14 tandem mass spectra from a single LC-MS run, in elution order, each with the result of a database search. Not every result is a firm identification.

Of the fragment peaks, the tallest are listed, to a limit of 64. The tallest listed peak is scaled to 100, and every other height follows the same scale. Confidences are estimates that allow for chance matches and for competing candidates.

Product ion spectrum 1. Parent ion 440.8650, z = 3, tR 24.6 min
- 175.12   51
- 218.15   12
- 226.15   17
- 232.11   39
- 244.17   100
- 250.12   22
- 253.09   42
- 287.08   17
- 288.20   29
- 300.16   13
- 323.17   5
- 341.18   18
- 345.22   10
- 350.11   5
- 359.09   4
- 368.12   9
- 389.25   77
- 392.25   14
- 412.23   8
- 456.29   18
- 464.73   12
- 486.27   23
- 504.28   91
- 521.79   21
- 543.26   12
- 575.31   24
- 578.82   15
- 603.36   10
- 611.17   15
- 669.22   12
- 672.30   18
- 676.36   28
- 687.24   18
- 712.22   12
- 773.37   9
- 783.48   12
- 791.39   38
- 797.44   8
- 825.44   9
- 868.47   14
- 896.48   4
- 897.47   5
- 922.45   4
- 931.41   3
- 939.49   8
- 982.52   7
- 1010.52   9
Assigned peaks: y1 +R (175.12), y2 +I (288.20), y3 +T (389.25), y4 +D (504.28), y5 +A (575.31), y6 +T (676.36), y7 +D (791.39), y8++ +H (464.73), y4-H2O (486.27), y7-H2O (773.37), a2 (250.12), internal-DH (253.09), internal-DHD (368.12)
Possible peptides:
#1 NYDHDTADTIR: near certain
Bond coverage: 8 of 10

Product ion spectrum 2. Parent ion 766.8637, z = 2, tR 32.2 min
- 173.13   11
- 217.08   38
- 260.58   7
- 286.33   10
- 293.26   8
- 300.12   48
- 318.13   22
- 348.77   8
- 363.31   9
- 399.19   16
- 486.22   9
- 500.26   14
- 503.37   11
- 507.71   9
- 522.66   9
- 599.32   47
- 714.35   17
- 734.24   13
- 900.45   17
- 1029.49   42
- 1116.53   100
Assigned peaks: y4 (500.26), y5 +V (599.32), y6 +D (714.35), y8 +SV (900.45), y9 +E (1029.49), y10 +S (1116.53), b2 +TD (217.08), b3 +T (318.13), b3-H2O (300.12), b4-H2O (399.19), b5-H2O (486.22)
Possible peptides:
#1 TDTVSESVDVHTSR: near certain
Bond coverage: 8 of 13

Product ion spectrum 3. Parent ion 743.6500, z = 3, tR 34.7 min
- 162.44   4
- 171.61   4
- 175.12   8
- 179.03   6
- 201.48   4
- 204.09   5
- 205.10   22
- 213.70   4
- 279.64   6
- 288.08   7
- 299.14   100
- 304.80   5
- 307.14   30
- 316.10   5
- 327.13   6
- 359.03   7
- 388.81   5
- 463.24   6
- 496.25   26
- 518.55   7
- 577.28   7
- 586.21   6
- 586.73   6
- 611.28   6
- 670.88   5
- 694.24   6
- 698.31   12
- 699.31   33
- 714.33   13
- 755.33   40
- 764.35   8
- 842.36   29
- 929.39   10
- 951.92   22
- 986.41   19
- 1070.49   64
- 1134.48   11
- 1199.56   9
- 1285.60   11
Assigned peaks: y2 +C[+57.0215]K (307.14), y4 +GV (463.24), y5 +N (577.28), y6 +H (714.33), y9 +PC[+57.0215]V (1070.49), y11 +SK (1285.60), y17++ (951.92), b2 +YY (327.13), y13-NH3++ (764.35), a2 (299.14), internal-DGD (288.08)
Possible peptides:
#1 YYDGDAC[+57.0215]VSKPC[+57.0215]VHNGVC[+57.0215]K: very likely
Bond coverage: 7 of 18

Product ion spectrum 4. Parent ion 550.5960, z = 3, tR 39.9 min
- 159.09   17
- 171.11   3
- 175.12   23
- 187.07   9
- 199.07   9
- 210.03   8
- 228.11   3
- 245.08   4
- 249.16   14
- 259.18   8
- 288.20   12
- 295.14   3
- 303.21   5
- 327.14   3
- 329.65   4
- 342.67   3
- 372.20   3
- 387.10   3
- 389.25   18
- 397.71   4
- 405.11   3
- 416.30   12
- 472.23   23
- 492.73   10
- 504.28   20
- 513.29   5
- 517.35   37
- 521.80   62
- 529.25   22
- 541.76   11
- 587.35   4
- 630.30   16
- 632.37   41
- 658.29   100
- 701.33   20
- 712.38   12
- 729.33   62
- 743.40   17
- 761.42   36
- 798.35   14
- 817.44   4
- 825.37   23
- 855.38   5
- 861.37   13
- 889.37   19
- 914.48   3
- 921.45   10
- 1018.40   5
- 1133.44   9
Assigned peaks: y2 +RK (303.21), y3 +L (416.30), y4 +T (517.35), y4++ (259.18), y5 +D (632.37), y6 +E (761.42), y7 +C[+57.0215] (921.45), b4 (472.23), b5 +G (529.25), b6 +E (658.29), b6++ (329.65), b7 +A (729.33), b8 +C[+57.0215] (889.37), b9 +E (1018.40), b10 +D (1133.44), y6-H2O (743.40), a6 (630.30), a7 (701.33), a8 (861.37), internal-GE (187.07), internal-ED (245.08), internal-C[+57.0215]ED-H2O (387.10), internal-C[+57.0215]ED (405.11)
Possible peptides:
#1 [-17.0265]-QGFRGEAC[+57.0215]EDTLRK: near certain
Bond coverage: 9 of 13

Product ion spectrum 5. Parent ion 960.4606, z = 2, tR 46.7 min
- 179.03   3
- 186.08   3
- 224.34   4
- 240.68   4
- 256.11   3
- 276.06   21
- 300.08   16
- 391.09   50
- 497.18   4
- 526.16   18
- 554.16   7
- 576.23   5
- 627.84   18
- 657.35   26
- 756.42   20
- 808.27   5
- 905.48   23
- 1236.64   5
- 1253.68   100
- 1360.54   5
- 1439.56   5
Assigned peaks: y5 (657.35), y6 +V (756.42), y11 (1253.68), b2 +DC[+57.0215] (276.06), b3 +D (391.09), b4 +Y (554.16), y11-NH3 (1236.64), a4 (526.16)
Possible peptides:
#1 DC[+57.0215]DYLPTGNKVPRPC[+57.0215]K: very likely
Bond coverage: 6 of 15

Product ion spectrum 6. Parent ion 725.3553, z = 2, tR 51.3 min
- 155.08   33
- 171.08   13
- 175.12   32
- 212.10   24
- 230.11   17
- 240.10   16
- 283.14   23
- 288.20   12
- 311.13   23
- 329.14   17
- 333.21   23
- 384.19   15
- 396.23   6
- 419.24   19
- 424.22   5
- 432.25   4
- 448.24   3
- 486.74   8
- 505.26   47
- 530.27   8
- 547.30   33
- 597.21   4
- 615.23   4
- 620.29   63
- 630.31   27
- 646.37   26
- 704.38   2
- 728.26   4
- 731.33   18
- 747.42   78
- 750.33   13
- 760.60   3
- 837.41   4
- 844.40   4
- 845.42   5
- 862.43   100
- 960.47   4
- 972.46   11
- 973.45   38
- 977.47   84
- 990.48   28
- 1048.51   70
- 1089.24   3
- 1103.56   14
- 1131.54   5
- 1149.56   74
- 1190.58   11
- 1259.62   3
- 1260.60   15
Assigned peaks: y1 +R (175.12), y2 +I (288.20), y3 +M (419.24), y4 +Q (547.30), y5 +V (646.37), y6 +T (747.42), y8 +DD (977.47), y9 +A (1048.51), y10 +T (1149.56), y4-NH3 (530.27), y7-NH3 (845.42), y10-H2O (1131.54), y11-H2O (1259.62), y11-NH3 (1260.60), y11-H2O++ (630.31), b2-H2O (155.08), b3-H2O (283.14), b4-H2O (384.19), internal-TQ-H2O (212.10), internal-TQ (230.11)
Possible peptides:
#1 ATQTADDTVQMIR: near certain
Bond coverage: 9 of 12

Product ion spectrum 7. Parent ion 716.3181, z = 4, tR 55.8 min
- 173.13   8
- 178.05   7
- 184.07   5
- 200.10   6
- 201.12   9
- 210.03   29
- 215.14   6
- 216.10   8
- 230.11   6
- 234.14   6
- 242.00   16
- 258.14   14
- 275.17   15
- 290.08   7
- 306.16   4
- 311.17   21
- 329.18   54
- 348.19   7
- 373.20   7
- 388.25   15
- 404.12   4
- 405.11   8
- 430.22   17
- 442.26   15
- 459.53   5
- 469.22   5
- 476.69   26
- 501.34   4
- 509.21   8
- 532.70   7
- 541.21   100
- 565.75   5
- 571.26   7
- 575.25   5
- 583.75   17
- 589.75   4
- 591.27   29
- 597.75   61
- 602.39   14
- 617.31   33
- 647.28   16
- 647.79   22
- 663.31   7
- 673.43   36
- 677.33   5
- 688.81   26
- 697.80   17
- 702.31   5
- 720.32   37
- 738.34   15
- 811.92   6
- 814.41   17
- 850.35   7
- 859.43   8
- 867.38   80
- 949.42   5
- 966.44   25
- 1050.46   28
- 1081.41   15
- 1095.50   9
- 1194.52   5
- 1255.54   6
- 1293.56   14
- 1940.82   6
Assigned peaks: y2 +SK (234.14), y3 +N (348.19), y5 +NE (591.27), y6 +E (720.32), y7 +F (867.38), y8 +V (966.44), y9 +E (1095.50), y10 +C[+57.0215] (1255.54), b10++ (476.69), b11 +E (1081.41), b11++ (541.21), b12++ +I (597.75), b13 +V (1293.56), b13++ (647.28), b14++ +T (697.80), y4-H2O++ (230.11), y6-H2O (702.31), y7-NH3 (850.35), y8-NH3 (949.42), b11-NH3++ (532.70), b14-H2O++ (688.81), b15-H2O++ (738.34), internal-VT-CO (173.13), internal-VT (201.12), internal-C[+57.0215]E (290.08), internal-NC[+57.0215]E (404.12), b13++ isotope (647.79)
Possible peptides:
#1 GSHSHGM[+15.9949]GGQEIVTVNC[+57.0215]EVFENENSK: near certain
Bond coverage: 13 of 25

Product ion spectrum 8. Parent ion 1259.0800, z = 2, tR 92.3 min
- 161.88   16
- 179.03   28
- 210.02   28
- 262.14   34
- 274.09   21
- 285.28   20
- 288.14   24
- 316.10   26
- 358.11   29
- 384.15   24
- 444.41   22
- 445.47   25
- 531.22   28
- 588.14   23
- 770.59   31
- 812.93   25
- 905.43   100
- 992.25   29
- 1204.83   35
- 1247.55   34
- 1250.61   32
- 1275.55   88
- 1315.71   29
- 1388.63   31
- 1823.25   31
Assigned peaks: y2 +DK (262.14), y8 (905.43), b2 +TW (288.14), b10 (1275.55), b11 +I (1388.63), a10 (1247.55), internal-PGND (384.15), internal-PGNDF (531.22)
Possible peptides:
#1 TWEQEMYHGLIHSPGNDFIDK: very likely
Bond coverage: 5 of 20

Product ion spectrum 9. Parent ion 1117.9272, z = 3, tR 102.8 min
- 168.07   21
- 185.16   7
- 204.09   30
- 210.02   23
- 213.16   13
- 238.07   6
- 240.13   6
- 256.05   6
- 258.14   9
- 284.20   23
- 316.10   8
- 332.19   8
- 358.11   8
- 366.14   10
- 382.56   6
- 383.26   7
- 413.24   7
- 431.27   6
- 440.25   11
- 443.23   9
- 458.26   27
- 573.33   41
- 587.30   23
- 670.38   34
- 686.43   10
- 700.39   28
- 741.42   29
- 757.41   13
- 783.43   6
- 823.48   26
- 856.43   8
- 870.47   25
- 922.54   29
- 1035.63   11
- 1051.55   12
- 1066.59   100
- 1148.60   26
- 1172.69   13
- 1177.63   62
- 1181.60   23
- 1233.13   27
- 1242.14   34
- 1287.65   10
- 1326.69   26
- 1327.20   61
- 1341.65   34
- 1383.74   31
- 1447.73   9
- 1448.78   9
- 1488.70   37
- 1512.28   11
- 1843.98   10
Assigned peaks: y3 +GQK (332.19), y5 +IQ (573.33), y6 +I (686.43), y7 +H (823.48), y8 +V (922.54), y9 +I (1035.63), y10 +H (1172.69), y16 (1843.98), y21++ (1148.60), y25++ (1326.69), y27++ +EL (1447.73), y28++ +E (1512.28), b4 (458.26), b5 +E (587.30), b6 +L (700.39), b7 +G (757.41), y2-NH3 (258.14), y4-NH3 (443.23), y23-NH3++ (1233.13), b4-H2O (440.25), internal-LGI (284.20), internal-ELGI (413.24), y25++ isotope (1327.20)
Possible peptides:
#1 SLKEELGIEGPVNAAFVC[+57.0215]AGHHIVHIIQGQK: very likely
Bond coverage: 14 of 30

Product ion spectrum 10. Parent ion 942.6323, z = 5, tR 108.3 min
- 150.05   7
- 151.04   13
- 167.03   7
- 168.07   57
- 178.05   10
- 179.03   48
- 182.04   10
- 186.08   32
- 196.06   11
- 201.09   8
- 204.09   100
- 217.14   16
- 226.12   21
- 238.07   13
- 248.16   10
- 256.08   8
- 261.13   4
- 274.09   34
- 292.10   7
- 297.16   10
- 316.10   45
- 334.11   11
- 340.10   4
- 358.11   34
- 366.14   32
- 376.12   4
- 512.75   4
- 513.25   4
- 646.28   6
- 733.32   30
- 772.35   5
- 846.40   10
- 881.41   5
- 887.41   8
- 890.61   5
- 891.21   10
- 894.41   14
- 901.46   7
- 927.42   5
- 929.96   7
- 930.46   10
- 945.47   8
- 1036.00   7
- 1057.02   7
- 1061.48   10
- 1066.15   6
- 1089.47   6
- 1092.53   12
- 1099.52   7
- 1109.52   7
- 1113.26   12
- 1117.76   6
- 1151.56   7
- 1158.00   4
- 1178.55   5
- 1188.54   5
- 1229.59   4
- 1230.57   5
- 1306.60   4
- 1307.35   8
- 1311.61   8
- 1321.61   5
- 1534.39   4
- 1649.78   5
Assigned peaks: y6 (733.32), y7 +L (846.40), y8 +V (945.47), y9 +F (1092.53), y10 +H (1229.59), y13++ +EQG (772.35), y18++ (1089.47), y19++ +H (1158.00), y22++ +DVL (1321.61), y22+++ (881.41), y38^5 (890.61), b2 +IM[+15.9949] (261.13)
Possible peptides:
#1 IM[+15.9949]PQASFDQLHMVSETVHDVLHAC[+57.0215]C[+57.0215]KDEQGHFVLPC[+57.0215]AEEK: likely
#2 IMPQASFDQLHM[+15.9949]VSETVHDVLHAC[+57.0215]C[+57.0215]KDEQGHFVLPC[+57.0215]AEEK: long shot
These differ only in where the modification sits.

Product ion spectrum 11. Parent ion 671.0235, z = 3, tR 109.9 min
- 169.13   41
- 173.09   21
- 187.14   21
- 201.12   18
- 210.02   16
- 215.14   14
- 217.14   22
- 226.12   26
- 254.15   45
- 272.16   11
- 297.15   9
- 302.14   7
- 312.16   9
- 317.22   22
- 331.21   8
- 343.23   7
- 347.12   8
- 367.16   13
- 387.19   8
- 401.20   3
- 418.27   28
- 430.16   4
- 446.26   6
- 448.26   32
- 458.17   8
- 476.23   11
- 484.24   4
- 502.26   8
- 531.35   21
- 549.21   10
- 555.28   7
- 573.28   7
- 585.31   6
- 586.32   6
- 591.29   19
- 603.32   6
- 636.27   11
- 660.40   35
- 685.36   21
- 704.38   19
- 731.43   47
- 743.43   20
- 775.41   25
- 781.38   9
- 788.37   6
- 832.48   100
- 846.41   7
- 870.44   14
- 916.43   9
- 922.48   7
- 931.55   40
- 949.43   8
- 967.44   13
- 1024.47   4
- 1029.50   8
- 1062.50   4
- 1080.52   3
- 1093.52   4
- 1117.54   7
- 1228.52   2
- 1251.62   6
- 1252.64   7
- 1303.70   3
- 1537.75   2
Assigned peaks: y3 +GIK (317.22), y4 +T (418.27), y5 +L (531.35), y6 +E (660.40), y7 +A (731.43), y8 +T (832.48), y9 +V (931.55), y13 (1303.70), b2 +AT (173.09), b3 +V (272.16), b10 (967.44), b11 +I (1080.52), y4-NH3++ (201.12), b3-H2O (254.15), b5-H2O (502.26), b6-H2O (603.32), b10-H2O (949.43), internal-LT-CO (187.14), internal-LT (215.14), internal-TAE (302.14), internal-SGSD (347.12), internal-VTAE (401.20)
Possible peptides:
#1 ATVFTTSGSDIVTAELTGIK: near certain
Bond coverage: 11 of 19

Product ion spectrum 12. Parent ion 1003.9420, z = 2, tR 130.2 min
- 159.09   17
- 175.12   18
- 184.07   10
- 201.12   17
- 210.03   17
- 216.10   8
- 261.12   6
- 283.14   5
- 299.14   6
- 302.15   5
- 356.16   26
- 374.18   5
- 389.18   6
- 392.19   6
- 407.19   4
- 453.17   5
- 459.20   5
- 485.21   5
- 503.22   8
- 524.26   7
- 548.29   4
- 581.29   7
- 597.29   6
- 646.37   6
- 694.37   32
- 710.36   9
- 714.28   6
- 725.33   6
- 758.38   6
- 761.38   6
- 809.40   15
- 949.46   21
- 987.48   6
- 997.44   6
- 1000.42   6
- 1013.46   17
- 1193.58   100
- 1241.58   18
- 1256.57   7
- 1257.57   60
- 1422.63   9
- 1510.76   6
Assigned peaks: y1 +R (175.12), y4 +AFM (524.26), y5 +G (581.29), y6 +L (694.37), y7 +D (809.40), y9 +GM[+15.9949] (1013.46), y11 +PF (1257.57), b3 +TGG (216.10), y9-CH4SO (949.46), b4-H2O (299.14), b5-H2O (356.16), b6-H2O (503.22)
Possible peptides:
#1 TGGTGFGGDPFGM[+15.9949]DLGAFMR: very likely
Bond coverage: 8 of 19

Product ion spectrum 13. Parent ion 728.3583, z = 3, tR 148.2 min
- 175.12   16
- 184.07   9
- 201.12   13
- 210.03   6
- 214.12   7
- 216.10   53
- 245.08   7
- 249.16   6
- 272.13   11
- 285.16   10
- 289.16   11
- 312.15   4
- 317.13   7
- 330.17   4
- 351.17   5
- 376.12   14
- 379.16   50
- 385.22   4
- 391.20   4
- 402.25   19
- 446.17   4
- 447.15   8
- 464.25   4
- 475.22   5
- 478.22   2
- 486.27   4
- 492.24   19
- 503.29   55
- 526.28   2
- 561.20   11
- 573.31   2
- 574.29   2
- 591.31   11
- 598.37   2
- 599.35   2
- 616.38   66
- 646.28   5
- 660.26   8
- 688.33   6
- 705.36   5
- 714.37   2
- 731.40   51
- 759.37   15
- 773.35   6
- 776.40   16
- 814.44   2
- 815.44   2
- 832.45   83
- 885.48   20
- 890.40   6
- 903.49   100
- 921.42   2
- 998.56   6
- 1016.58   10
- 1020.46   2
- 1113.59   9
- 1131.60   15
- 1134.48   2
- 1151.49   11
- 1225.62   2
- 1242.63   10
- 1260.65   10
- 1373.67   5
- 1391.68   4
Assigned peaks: y1 +R (175.12), y2 +N (289.16), y3 +L (402.25), y4 +T (503.29), y5 +I (616.38), y6 +D (731.40), y7 +T (832.45), y8 +A (903.49), y9 +I (1016.58), y10 +D (1131.60), y11 +E (1260.65), b2 +TN (216.10), b3 +Y (379.16), b4 +I (492.24), b5 +V (591.31), b6 +N (705.36), b7 +A (776.40), y2-NH3 (272.13), y3-NH3 (385.22), y4-NH3 (486.27), y5-H2O (598.37), y5-NH3 (599.35), y6-NH3 (714.37), y7-H2O (814.44), y8-H2O (885.48), y9-H2O (998.56), y10-H2O (1113.59), y11-H2O (1242.63), b4-NH3 (475.22), b5-H2O (573.31), b5-NH3 (574.29), b6-NH3 (688.33), b7-NH3 (759.37), a3 (351.17), a4 (464.25), internal-VN (214.12), internal-ED (245.08), internal-VNA (285.16), internal-TDI-H2O (312.15), internal-TDI (330.17), internal-NYI (391.20)
Possible peptides:
#1 TNYIVNAM[+15.9949]EDIATDITLNR: near certain
Bond coverage: 17 of 18

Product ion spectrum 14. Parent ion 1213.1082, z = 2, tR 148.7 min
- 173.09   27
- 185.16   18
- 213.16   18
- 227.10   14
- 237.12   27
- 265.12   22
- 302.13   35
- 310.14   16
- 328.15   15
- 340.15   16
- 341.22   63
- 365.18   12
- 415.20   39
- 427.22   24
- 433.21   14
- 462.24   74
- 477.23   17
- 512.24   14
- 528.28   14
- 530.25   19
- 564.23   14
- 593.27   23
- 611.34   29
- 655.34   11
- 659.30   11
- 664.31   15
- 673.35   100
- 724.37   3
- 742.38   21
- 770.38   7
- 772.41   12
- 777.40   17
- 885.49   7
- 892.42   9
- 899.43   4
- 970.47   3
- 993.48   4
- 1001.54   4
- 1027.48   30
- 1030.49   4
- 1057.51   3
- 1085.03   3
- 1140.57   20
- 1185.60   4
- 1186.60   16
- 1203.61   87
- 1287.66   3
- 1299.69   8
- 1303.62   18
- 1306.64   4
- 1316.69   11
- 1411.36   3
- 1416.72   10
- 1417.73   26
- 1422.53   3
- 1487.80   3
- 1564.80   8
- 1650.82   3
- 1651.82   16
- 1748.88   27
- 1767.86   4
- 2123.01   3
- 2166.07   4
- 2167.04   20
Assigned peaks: y3 +SMK (365.18), y4 +P (462.24), y5 +M (593.27), y6 +A (664.31), y7 +L (777.40), y8 +D (892.42), y9 +T (993.48), y11 +PL (1203.61), y12 +I (1316.69), y13 +T (1417.73), y14 +F (1564.80), y15 +S (1651.82), y16 +P (1748.88), b2 +TA (173.09), b3 +E (302.13), b5 +LD (530.25), y11-H2O (1185.60), y11-NH3 (1186.60), y12-NH3 (1299.69), b5-H2O (512.24), b6-H2O (659.30), internal-PLTD (427.22), internal-PSFT (433.21), internal-PLTDLA (611.34)
Possible peptides:
#1 TAELDFPSFTIPLTDLAMPSMK: near certain
Bond coverage: 16 of 21

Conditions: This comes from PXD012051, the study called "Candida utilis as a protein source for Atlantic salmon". Source organism: Salmo salar. Atlantic salmon were fed a fishmeal control diet or diets with soybean meal and/or Candida utilis yeast to study distal intestine responses and plasma proteome changes. Plasma from four fish per diet (fishmeal, soybean meal, soybean meal plus 200 g/kg C. utilis, fishmeal plus 200 g/kg C. utilis) was sampled after 30 days of feeding and analysed by label-free proteomics. Conditions of this sample: material: blood plasma. Digested with trypsin. The instrument was Q Exactive.